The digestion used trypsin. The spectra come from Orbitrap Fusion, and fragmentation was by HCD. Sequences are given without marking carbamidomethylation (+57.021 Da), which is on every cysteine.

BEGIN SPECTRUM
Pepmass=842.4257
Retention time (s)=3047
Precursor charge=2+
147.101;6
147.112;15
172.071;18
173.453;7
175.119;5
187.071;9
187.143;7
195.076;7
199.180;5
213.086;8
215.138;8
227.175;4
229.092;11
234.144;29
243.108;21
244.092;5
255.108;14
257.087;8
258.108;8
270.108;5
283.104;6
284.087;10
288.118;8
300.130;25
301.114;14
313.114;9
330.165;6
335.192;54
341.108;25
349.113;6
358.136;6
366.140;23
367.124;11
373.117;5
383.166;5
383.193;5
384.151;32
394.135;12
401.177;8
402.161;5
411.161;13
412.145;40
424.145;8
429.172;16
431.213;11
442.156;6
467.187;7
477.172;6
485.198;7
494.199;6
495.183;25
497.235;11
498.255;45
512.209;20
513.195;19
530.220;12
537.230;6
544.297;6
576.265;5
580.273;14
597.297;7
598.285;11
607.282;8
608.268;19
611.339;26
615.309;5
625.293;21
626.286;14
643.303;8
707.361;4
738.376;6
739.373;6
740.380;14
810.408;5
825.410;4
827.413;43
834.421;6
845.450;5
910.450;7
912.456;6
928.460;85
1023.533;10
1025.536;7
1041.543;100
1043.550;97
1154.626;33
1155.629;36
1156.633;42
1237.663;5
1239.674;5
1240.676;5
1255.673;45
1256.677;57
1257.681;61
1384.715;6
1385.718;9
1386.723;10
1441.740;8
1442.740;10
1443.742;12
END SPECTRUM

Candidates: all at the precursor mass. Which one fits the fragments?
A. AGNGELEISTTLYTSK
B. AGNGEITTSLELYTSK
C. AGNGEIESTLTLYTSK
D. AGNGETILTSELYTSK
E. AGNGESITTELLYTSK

D

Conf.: 99%
Ion assignments:
147.112 y1
234.144 y2
335.192 y3
498.255 y4
611.339 y5
740.380 y6
827.413 y7
928.460 y8
1041.543 y9
1154.626 y10
1255.673 y11
1384.715 y12
1441.740 y13
243.108 b3
300.130 b4
429.172 b5
530.220 b6
643.303 b7
910.450 y8-H2O
1023.533 y9-H2O
1237.663 y11-H2O
283.104 b4-NH3
411.161 b5-H2O
412.145 b5-NH3
512.209 b6-H2O
513.195 b6-NH3
625.293 b7-H2O
738.376 b8-H2O
401.177 a5
615.309 a7
172.071 internal-GN
187.071 internal-GE
187.143 internal-TI-CO
199.180 internal-IL-CO
215.138 internal-TI
227.175 internal-IL
229.092 internal-GNG
270.108 internal-GET-H2O
288.118 internal-GET
301.114 internal-NGE
330.165 internal-SEL
358.136 internal-GNGE
402.161 internal-NGET
431.213 internal-LTSE
1155.629 y10 13C
1156.633 y10 13C2
1256.677 y11 13C
1257.681 y11 13C2
1385.718 y12 13C
1386.723 y12 13C2
1442.740 y13 13C
1443.742 y13 13C2